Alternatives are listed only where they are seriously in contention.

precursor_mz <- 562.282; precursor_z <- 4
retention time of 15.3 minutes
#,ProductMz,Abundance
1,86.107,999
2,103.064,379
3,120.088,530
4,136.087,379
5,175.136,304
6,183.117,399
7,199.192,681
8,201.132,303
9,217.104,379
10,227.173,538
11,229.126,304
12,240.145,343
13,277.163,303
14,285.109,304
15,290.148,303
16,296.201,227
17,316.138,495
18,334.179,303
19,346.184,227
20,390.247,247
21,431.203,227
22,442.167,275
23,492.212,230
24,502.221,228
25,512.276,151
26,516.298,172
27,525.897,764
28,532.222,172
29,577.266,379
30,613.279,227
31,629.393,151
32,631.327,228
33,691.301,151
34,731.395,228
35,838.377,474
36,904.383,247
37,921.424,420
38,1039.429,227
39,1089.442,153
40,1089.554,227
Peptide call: IIYLGSFAEVPAM(+15.99)FNTWDR
How sure: good, 90%
PTMs: oxidation on M13
Explained intensity: 21%
Bond coverage: 6 of 18
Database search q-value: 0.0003
Neutral mass: 2245.099 Da
Residues the ladder does not order: L4-M13, T16-W17, D18-R19
What each peak is:
227.173	b2
838.377	y6
921.424	y7-64
577.266	y4
290.148	y2
390.247	b3
1039.429	y8-17
691.301	y5

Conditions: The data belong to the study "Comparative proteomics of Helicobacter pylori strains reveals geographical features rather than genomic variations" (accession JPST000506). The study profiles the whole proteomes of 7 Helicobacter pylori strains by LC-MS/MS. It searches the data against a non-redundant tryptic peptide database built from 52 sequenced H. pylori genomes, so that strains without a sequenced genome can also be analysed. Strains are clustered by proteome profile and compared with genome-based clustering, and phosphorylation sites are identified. For digestion, trypsin was used.